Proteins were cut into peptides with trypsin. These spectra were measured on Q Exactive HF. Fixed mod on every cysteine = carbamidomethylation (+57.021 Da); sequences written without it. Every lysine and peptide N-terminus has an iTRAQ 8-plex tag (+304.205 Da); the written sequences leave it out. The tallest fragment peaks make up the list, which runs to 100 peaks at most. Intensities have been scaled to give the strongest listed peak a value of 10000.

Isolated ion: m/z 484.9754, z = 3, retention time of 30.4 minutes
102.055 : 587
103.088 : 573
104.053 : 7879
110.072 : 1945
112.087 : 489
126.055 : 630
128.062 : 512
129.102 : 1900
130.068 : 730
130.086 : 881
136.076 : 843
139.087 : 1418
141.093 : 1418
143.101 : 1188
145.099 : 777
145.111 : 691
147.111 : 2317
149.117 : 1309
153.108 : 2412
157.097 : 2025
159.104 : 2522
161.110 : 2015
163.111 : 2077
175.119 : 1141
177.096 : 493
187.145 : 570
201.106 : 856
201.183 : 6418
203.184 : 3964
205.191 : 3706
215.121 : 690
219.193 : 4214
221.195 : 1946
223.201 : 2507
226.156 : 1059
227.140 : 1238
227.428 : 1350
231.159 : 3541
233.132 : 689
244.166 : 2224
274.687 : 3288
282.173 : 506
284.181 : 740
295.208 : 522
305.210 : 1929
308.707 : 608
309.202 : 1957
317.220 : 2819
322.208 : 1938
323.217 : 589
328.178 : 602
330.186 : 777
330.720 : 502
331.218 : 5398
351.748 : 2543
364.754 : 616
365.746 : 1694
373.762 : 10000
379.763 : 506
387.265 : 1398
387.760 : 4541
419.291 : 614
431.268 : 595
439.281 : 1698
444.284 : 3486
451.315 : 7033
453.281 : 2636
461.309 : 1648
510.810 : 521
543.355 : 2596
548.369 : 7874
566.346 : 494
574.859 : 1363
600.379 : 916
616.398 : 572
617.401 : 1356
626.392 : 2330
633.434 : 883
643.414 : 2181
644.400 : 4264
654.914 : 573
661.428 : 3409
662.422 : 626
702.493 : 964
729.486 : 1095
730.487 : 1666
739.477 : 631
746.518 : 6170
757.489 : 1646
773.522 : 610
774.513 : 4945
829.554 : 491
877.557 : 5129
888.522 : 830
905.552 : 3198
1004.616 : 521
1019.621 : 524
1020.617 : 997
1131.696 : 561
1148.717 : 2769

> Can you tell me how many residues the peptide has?
Its length is 7 residues.

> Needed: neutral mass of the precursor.
Result 1451.904 Da; calc: (m/z − 1.00728) × 3.

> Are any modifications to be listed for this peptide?
The answer is no.

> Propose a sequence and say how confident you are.
RVTIMPK (highly likely, 90%)

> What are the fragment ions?
451.315 y1+, 548.369 y2+, 274.687 y2++, 461.309 b1+, 231.159 b1++, 661.428 b3+, 331.218 b3++, 774.513 b4+, 387.760 b4++, 905.552 b5+, 453.281 b5++, 543.355 b2-NH3+, 643.414 b3-H2O+, 644.400 b3-NH3+, 322.208 b3-H2O++, 757.489 b4-NH3+, 888.522 b5-NH3+, 633.434 a3+, 746.518 a4+, 877.557 a5+, 104.053 immonium M, 112.087 immonium R-NH3, 305.210 whole tag

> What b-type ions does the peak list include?
b1, b3, b4 and b5.